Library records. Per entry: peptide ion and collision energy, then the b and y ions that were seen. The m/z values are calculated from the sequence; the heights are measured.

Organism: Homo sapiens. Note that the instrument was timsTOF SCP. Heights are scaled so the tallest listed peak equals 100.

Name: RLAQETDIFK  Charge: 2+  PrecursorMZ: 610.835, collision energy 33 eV
294.181 27 y2
341.230 17 b3
407.265 50 y3
469.288 39 b4
522.292 13 y4
598.331 57 b5
623.340 12 y5
699.378 18 b6
752.383 24 y6
814.405 100 b7
927.489 40 b8
951.478 26 y8
1074.558 34 b9

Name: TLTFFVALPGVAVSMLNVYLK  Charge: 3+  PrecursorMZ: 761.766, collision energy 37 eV
522.329 100 y4
636.372 66 y5
780.429 95 b7
880.496 68 y7
967.528 45 y8

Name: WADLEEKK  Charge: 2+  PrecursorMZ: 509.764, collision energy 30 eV
258.124 42 b2
275.208 38 y2
373.151 35 b3
404.250 100 y3
533.293 29 y4
615.277 38 b5
646.377 32 y5
744.320 34 b6
761.404 20 y6
832.441 74 y7
872.415 21 b7

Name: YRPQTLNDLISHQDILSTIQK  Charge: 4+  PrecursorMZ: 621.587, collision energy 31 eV
320.172 29 b2
323.669 38 b5²⁺
388.255 45 y3
437.233 49 b7²⁺
489.303 60 y4
494.746 36 b8²⁺
545.283 38 b4
551.288 47 b9²⁺
576.335 42 y5
591.828 41 y10²⁺
635.344 21 y11²⁺
646.331 100 b5
689.419 57 y6
691.886 61 y12²⁺
748.428 28 y13²⁺
759.415 12 b6
802.503 24 y7
805.941 59 y14²⁺
841.418 46 b14²⁺
862.963 52 y15²⁺
873.458 30 b7
897.960 44 b15²⁺
917.530 36 y8
919.505 21 y16²⁺
970.028 5 y17²⁺
1101.569 39 b9

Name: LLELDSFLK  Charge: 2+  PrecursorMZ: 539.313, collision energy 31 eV
227.175 56 b2
260.197 21 y2
356.218 64 b3
407.265 25 y3
494.297 46 y4
609.324 78 y5
722.408 100 y6
818.429 39 b7
851.451 67 y7
964.535 35 y8

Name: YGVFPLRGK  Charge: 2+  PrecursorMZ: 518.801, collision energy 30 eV
221.092 54 b2
320.160 52 b3
360.235 43 y3
570.372 100 y5
717.441 61 y6
816.509 22 y7
873.531 25 y8

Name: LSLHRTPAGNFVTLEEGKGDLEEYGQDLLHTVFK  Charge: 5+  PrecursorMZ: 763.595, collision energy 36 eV
393.250 42 y3
429.266 62 y7²⁺
438.756 79 b8²⁺
451.266 24 b4
467.267 34 b9²⁺
494.297 55 y4
524.288 57 b10²⁺
579.319 31 y10²⁺
597.823 64 b11²⁺
607.367 13 b5
631.356 55 y5
647.357 67 b12²⁺
697.881 60 b13²⁺
708.415 56 b6
725.372 37 y12²⁺
744.440 30 y6
754.423 61 b14²⁺
789.894 77 y13²⁺
805.468 61 b7
818.944 64 b15²⁺
857.524 24 y7
876.505 22 b8
911.976 29 b17²⁺
932.460 50 y16²⁺
972.551 34 y8
1004.534 100 b19²⁺
1025.018 48 y18²⁺
1047.569 26 b10
1062.048 5 b20²⁺
1154.061 52 y20²⁺
1157.631 23 y10
1247.632 48 b23²⁺
1310.661 37 y23²⁺

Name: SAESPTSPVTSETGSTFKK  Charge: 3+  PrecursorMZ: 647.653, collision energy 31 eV
288.119 21 b3
305.682 20 y5²⁺
375.151 34 b4
384.716 21 y7²⁺
472.204 24 b5
523.324 10 y4
573.251 9 b6
610.356 6 y5
641.338 23 y12²⁺
660.284 13 b7
667.377 21 y6
684.854 3 y13²⁺
735.378 20 y14²⁺
757.336 11 b8
768.425 42 y7
783.904 87 y15²⁺
827.420 100 y16²⁺
856.405 14 b9
891.941 27 y17²⁺
897.468 19 y8
927.460 17 y18²⁺
957.452 5 b10
984.500 15 y9
1044.484 18 b11
1085.547 36 y10
1184.616 21 y11
1281.668 5 y12
1368.701 11 y13

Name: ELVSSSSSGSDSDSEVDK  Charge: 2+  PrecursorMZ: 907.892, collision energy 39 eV
243.134 37 b2
262.140 53 y2
342.202 88 b3
361.208 39 y3
429.234 70 b4
490.251 49 y4
516.266 28 b5
577.283 65 y5
603.298 38 b6
690.330 26 b7
692.310 100 y6
777.362 29 b8
779.342 38 y7
834.384 35 b9
894.369 62 y8
921.416 27 b10
981.401 47 y9
1038.422 49 y10
1125.454 5 y11
1212.486 26 y12
1299.518 47 y13
1386.550 30 y14
1473.582 41 y15